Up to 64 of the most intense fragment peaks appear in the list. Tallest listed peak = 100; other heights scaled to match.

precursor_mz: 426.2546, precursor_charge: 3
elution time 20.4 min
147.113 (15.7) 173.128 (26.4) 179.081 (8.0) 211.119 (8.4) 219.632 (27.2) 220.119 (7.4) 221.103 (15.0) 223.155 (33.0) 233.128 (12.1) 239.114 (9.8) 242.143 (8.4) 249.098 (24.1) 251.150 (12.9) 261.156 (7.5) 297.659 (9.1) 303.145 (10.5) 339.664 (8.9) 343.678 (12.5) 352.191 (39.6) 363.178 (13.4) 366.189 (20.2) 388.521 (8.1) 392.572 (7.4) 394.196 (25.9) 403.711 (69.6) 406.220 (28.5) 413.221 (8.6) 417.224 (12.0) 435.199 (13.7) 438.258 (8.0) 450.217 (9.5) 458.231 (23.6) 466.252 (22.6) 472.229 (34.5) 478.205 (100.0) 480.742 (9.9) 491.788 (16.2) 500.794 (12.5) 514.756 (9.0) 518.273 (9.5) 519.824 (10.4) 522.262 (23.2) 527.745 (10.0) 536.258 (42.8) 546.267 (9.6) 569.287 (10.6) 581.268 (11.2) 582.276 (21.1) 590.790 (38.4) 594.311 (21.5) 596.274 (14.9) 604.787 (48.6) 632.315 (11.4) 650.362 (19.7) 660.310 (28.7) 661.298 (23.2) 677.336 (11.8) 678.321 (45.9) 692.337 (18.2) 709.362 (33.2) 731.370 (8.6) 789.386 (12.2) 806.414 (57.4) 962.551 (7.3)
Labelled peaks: {"147.113": "y1", "519.824": "y10^2", "392.572": "y11^3", "239.114": "b2", "962.551": "b9", "221.103": "b2-H2O", "211.119": "a2"}
Interpretation: THQIRAALAPAK
Certainty: 0.85
Elemental formula: C56H97N19O15
Bonds covered: 4 of 11
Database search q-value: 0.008
Protein match: Treacle protein (TCOF1, Q13428)
Position in protein: 893-904
Taxon: Homo sapiens
Order not shown by the fragments: Q3-A9, P10-A11

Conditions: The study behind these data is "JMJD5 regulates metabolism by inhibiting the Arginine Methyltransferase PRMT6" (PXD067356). The study covers Homo sapiens and Mus musculus. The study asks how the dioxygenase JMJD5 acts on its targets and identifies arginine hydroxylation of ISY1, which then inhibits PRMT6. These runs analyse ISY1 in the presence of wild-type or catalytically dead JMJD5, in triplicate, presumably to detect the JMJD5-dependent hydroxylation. Sample conditions: genotype: JMJD5 wild type. The protease used was trypsin. The fragmentation method was HCD, and the measurements were made on Orbitrap Fusion Lumos.